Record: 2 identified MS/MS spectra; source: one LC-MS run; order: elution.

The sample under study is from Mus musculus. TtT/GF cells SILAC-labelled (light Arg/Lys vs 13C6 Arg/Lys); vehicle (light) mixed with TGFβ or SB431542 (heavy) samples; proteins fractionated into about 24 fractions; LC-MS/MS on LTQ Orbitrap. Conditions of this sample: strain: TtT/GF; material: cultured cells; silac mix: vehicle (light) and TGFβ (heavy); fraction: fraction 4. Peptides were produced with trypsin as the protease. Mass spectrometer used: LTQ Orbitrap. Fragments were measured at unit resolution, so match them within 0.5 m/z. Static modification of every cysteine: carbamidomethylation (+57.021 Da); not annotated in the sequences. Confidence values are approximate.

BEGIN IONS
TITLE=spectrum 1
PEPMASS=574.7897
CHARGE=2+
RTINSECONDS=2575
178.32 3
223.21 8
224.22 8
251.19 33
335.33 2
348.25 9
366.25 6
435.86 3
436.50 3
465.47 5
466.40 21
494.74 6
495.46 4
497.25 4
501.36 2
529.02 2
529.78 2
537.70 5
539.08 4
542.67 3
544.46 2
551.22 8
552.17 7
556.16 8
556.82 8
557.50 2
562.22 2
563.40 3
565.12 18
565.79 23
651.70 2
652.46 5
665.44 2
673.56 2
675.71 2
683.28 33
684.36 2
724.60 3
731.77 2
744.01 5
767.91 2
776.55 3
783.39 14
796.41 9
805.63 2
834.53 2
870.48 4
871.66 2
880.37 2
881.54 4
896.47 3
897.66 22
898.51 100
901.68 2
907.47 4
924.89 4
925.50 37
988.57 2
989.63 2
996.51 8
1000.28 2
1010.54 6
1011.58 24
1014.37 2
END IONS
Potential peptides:
- HLDMADLEAK[+6.0201] (prob. 99%)
Assignments: y2+ 224.22 | y4+ 466.40 | y6+ 652.46 | y7+ 783.39 | y8+ 898.51 | y9+ 1011.58 | b2+ 251.19 | b3+ 366.25 | b4+ 497.25 | b6+ 683.28 | b7+ 796.41 | b8+ 925.50 | b9+ 996.51 | y5-H2O+ 563.40 | y8-NH3+ 881.54 | b3-H2O+ 348.25 | b8-H2O+ 907.47 | a2+ 223.21 | precursor-H2O++ 565.79 | b6+ isotope 684.36

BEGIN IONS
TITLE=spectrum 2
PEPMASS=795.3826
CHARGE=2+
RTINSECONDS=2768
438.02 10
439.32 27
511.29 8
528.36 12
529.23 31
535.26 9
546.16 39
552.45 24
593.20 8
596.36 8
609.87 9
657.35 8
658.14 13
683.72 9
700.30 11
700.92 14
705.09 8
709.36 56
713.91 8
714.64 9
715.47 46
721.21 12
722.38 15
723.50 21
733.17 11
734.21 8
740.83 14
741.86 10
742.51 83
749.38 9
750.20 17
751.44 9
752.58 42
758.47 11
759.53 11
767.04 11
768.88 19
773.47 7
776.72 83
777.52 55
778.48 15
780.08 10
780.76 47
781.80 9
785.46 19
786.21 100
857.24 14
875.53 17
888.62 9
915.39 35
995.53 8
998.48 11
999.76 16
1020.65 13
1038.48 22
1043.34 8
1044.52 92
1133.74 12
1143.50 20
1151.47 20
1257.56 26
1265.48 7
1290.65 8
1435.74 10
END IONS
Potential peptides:
- TACNVEEAYINTAK[+6.0201] (prob. 99%)
Assignments: y4+ 439.32 | y5+ 552.45 | y6+ 715.47 | y8+ 915.39 | y9+ 1044.52 | y10+ 1143.50 | y11+ 1257.56 | y12++ 709.36 | b5+ 546.16 | b8+ 875.53 | b9+ 1038.48 | b10+ 1151.47 | b11+ 1265.48 | y5-NH3+ 535.26 | b5-NH3+ 529.23 | b6-H2O+ 657.35 | b6-NH3+ 658.14 | b8-H2O+ 857.24